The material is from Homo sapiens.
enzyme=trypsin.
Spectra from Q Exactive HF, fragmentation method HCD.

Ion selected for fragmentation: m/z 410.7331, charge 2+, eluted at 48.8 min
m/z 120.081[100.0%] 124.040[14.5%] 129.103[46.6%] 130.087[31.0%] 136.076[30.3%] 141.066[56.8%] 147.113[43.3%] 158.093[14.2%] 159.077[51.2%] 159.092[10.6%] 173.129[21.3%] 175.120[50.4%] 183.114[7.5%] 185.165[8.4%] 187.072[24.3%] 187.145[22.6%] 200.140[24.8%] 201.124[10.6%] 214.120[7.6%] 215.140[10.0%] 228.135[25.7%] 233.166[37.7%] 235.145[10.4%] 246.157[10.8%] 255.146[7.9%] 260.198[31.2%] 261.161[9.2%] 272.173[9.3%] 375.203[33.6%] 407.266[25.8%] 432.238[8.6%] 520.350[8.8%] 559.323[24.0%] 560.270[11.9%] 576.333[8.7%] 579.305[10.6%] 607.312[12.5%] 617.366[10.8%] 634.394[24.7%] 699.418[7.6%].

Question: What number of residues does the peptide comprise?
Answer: The peptide is 7 residues long.

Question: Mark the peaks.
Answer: 147.113 is y1 +K; 260.198 is y2 +L; 407.266 is y3 +F; 520.350 is y4 +L; 634.394 is y5 +N; 187.072 is b2 +GE; 129.103 is y1-H2O; 130.087 is y1-NH3; 617.366 is y5-NH3; 159.077 is a2; 375.203 is internal NLF; 120.081 is imm. F

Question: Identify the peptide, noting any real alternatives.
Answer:
1. GENLFLK, probability 99%

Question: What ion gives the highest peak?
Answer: The ion observed at m/z 120.081 is imm. F. It represents the immonium ion of phenylalanine.

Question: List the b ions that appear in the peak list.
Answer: b2.

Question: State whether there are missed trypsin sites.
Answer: It has none.